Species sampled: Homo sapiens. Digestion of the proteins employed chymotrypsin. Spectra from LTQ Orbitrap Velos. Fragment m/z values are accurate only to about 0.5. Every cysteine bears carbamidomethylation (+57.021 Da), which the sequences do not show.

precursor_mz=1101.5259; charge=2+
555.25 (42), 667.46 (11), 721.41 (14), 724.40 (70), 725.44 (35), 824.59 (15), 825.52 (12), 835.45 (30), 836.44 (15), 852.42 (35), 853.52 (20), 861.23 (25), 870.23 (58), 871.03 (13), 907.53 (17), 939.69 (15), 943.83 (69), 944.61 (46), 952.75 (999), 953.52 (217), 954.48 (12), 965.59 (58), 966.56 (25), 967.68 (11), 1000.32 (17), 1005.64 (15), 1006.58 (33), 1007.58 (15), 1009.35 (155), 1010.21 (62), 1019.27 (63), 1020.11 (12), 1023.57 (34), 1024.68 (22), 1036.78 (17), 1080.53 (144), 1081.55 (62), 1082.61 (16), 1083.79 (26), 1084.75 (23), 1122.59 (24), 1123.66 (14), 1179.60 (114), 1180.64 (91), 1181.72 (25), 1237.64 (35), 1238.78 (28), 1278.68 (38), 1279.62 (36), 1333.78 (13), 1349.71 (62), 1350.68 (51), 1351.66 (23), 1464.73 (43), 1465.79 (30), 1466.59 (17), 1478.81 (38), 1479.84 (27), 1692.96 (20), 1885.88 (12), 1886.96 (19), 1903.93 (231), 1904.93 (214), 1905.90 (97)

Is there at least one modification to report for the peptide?
No modification to report.

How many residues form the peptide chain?
Residue count: 21.

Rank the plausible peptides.
NAIPDNLDAVVDLQGGGHSYF
ID confidence: firm
Runners-up: none close

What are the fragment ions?
721.41	b7-NH3
724.40	y7
725.44	y7 13C
852.42	y8
952.75	y18^2
965.59	y9
966.56	y9 13C
1006.58	b10-NH3
1007.58	b10-NH3 13C
1009.35	y19^2
1023.57	b10
1024.68	b10 13C
1080.53	y10
1081.55	y10 13C
1122.59	b11
1123.66	b11 13C
1179.60	y11
1180.64	y11 13C
1237.64	b12
1238.78	b12 13C
1278.68	y12
1279.62	y12 13C
1349.71	y13
1464.73	y14
1465.79	y14 13C
1478.81	b14
1479.84	b14 13C
1885.88	y18-H2O
1903.93	y18
1904.93	y18 13C

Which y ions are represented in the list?
y7, y8, y9, y10, y11, y12, y13, y14, y18 and y19.

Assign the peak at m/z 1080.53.
You are looking at y10 at m/z 1080.53, which corresponds to the last 10 residues (DLQGGGHSYF), charge 1+.

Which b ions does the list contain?
b10, b11, b12 and b14.